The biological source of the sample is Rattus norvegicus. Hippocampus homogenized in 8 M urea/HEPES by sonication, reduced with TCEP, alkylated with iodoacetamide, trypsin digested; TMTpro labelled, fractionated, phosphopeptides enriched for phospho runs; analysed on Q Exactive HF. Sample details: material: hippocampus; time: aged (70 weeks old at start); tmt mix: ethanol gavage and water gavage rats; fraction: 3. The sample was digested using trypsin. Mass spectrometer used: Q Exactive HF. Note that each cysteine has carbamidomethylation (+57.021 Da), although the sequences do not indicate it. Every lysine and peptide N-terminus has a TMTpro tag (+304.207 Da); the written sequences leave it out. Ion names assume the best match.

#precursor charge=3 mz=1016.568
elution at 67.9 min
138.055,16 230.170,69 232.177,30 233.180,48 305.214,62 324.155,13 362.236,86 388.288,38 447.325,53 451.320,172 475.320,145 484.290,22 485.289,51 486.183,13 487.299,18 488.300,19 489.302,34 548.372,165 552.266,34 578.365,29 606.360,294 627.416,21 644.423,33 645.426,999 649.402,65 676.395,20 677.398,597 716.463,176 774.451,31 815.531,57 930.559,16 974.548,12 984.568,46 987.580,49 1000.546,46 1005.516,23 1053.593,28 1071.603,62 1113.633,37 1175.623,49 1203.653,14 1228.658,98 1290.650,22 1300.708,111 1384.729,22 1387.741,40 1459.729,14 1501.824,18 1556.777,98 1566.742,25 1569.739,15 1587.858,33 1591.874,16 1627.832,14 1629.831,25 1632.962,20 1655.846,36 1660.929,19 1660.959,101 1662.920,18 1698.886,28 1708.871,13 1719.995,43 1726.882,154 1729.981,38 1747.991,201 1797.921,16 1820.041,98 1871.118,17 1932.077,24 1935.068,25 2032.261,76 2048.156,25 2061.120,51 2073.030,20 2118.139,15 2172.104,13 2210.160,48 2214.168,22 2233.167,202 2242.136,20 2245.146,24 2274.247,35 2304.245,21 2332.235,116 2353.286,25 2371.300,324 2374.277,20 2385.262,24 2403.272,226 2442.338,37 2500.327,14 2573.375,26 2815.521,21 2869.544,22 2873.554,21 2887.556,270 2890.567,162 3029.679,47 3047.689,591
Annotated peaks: [(305.21, "whole tag"), (324.16, "internal PPE"), (362.24, "b1"), (447.33, "a2"), (451.32, "y1"), (475.32, "b2"), (485.29, "y7-H2O++"), (486.18, "internal PSEGD"), (548.37, "y2"), (552.27, "internal PPEID"), (578.37, "a3"), (606.36, "b3"), (627.42, "y3-H2O"), (645.43, "y3"), (649.40, "a4"), (677.40, "b4"), (716.46, "y4"), (774.45, "b5"), (815.53, "y5"), (930.56, "y6"), (974.55, "internal PEIDKS"), (984.57, "internal PPEIDK"), (987.58, "y7"), (1000.55, "b7"), (1113.63, "b8"), (1203.65, "y9"), (1228.66, "b9"), (1300.71, "y10"), (1387.74, "y11"), (1632.96, "a10"), (1660.96, "b10"), (1720.00, "a11"), (1729.98, "b11-H2O"), (1747.99, "b11"), (1820.04, "y12"), (1932.08, "b13"), (1935.07, "y13"), (2048.16, "y14"), (2061.12, "b14"), (2118.14, "b15"), (2233.17, "b16"), (2274.25, "y16"), (2304.25, "a17"), (2332.24, "b17"), (2353.29, "y17-H2O"), (2371.30, "y17"), (2385.26, "b18-H2O"), (2403.27, "b18"), (2442.34, "y18"), (2500.33, "b19"), (2573.38, "y19"), (3047.69, "p")]
Putative peptide: GIMAPPEIDKSPSEGDVAPPK [99%]
Intensity explained: 75%
Bonds covered: 19 of 20
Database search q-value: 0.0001
Neutral mass: 3046.682 Da
Stretches of unproven order: P6-E7